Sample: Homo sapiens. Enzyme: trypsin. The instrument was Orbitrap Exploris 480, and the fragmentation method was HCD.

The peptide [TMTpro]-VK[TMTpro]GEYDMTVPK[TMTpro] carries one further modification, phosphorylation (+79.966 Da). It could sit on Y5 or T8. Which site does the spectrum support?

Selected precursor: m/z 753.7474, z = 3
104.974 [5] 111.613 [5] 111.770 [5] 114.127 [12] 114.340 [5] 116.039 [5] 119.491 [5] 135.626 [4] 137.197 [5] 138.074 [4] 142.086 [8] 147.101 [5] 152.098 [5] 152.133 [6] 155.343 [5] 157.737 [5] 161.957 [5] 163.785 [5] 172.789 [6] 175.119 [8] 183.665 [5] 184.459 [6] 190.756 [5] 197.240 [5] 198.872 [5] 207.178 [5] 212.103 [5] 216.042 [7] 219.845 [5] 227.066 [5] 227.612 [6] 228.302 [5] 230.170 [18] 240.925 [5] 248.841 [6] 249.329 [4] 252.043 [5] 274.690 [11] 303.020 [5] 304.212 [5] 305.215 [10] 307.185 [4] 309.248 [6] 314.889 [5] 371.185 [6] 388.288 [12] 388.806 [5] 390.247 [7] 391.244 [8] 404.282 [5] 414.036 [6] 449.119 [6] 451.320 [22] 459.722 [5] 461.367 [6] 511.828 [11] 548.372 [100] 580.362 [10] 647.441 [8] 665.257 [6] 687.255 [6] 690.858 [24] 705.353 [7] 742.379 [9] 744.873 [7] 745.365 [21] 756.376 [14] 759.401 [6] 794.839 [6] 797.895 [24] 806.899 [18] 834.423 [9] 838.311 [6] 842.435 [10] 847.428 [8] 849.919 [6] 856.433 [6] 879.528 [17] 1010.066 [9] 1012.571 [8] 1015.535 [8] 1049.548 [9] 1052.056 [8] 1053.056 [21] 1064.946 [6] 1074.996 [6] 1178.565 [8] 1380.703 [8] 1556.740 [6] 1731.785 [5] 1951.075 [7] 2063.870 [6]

Modification at Y5 explains b6++ at 690.858, b7++ at 756.376 and y5 at 879.528; modification at T8 does not. site: Y5 | peptide: [TMTpro]-VK[TMTpro]GEY[Phospho]DMTVPK[TMTpro].

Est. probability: 99%
Matched peaks:
- 216.042: Y(ph) immonium
- 274.690: y2++
- 305.215: whole tag
- 404.282: b1
- 451.320: y1
- 511.828: b4++
- 548.372: y2
- 647.441: y3
- 690.858: b6++
- 756.376: b7++
- 797.895: b8-H2O++
- 806.899: b8++
- 847.428: b9-H2O++
- 856.433: b9++
- 879.528: y5
- 1380.703: b6